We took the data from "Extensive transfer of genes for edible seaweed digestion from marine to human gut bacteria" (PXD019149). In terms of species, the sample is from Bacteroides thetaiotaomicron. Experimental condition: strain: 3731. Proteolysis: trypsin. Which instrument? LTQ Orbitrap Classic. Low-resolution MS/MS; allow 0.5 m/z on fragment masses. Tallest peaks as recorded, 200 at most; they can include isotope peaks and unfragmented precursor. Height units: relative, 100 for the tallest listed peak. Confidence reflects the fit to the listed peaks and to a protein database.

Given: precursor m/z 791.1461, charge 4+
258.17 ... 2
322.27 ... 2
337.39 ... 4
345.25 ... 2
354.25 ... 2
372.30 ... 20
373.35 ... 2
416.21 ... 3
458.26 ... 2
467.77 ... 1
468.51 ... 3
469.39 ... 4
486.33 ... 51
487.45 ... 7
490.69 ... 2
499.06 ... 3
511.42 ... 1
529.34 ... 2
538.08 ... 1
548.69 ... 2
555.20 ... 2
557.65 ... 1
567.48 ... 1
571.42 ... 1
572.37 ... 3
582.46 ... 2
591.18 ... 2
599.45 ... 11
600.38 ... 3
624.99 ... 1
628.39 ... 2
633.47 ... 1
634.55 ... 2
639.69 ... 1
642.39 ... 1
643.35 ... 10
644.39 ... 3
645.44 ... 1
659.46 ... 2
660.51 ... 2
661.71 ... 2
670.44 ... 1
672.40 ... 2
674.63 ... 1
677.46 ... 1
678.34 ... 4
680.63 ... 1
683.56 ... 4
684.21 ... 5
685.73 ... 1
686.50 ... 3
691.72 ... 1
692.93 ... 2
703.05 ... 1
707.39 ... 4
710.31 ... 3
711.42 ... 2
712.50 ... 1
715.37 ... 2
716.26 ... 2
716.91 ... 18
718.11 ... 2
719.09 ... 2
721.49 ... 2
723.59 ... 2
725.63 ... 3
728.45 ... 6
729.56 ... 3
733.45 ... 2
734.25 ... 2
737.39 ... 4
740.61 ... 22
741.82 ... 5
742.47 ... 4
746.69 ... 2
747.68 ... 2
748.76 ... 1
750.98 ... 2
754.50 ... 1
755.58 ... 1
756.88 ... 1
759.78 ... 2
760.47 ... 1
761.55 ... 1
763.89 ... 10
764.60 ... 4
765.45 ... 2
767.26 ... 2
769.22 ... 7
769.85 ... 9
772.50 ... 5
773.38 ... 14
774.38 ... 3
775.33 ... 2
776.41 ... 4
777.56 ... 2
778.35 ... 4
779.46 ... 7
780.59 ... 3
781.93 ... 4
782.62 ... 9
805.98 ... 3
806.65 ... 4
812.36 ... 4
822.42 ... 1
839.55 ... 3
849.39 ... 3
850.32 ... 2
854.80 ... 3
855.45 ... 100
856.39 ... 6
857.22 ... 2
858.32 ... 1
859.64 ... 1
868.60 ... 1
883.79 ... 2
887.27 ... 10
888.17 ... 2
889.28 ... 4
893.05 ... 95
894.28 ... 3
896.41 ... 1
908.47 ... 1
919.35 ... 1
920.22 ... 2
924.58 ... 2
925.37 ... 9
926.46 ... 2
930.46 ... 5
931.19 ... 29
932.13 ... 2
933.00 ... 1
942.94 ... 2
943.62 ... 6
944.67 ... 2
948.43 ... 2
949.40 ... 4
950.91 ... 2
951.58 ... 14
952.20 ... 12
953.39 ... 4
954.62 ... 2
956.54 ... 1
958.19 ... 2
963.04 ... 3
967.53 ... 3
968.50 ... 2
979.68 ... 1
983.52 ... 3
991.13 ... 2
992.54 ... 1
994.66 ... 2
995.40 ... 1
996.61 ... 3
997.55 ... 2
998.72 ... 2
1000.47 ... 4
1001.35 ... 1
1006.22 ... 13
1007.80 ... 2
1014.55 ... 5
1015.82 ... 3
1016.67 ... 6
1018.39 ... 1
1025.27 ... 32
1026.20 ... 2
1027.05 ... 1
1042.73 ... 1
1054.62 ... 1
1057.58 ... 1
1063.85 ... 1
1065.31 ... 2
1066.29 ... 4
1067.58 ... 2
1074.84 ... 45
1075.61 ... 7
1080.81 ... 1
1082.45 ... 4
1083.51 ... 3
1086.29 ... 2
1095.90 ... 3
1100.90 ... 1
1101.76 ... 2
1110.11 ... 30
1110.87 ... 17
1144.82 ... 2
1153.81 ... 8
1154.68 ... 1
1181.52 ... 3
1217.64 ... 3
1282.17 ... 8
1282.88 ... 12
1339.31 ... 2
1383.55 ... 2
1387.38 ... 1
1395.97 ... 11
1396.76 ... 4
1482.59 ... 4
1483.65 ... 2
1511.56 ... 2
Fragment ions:
372.30 y3 +PQK
486.33 y4 +N
599.45 y5 +L
728.45 y6 +E
943.62 y8 +SQ
1014.55 y9 +A
991.13 y17(2+)
1082.45 b11
1181.52 b12 +V
887.27 b17(2+)
951.58 b18(2+) +Q
1025.27 b19(2+) +F
1074.84 b20(2+) +V
1110.11 b21(2+) +A
1395.97 b26(2+)
996.61 y9-H2O
373.35 y3 iso1
487.45 y4 iso1
600.38 y5 iso1
729.56 y6 iso1
944.67 y8 iso1
1083.51 b11 iso1
Proposed peptide: VPTGPTTLDAEVDDAKYQFVASQELNPQK (prob. 99%)
Theoretical neutral mass: 3160.5564 Da
Precursor mass error: -0.4 ppm
Explained intensity: 26%
Bond coverage: 11 of 28
Neutral mass: 3160.555 Da